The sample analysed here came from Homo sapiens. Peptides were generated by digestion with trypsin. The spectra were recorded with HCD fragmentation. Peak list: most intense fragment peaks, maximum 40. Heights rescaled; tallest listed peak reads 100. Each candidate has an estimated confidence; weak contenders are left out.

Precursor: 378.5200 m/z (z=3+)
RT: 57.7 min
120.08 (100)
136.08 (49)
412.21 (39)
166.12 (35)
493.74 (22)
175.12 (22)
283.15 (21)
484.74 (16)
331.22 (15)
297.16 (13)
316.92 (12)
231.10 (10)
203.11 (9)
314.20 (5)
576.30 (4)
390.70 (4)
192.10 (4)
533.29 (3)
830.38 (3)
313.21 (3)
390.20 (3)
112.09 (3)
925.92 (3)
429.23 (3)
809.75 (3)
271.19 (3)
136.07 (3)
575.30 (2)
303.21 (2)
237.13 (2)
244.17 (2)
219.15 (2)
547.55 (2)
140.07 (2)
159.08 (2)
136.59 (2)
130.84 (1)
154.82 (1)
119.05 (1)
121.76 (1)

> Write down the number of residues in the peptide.
It contains 8 residues.

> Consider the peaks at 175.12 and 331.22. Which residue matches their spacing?
The peaks are 156.10 apart, matching arginine (R) with residue mass 156.10.

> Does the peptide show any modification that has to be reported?
No, none.

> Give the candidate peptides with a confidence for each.
FYTEFDRR
P(correct): 0.99

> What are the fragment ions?
175.12 y1 +R; 331.22 y2 +R; 166.12 y2 2+; 297.16 y4 2+ +FD; 412.21 y6 2+ +TE; 493.74 y7 2+ +Y; 313.21 y2-H2O; 314.20 y2-NH3; 429.23 y3-NH3; 576.30 y4-NH3; 484.74 y7-H2O 2+; 283.15 a2; 203.11 internal TE-CO; 231.10 internal TE; 112.09 immonium R-NH3; 120.08 immonium F; 136.08 immonium Y

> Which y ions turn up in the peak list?
y1, y2, y4, y6 and y7.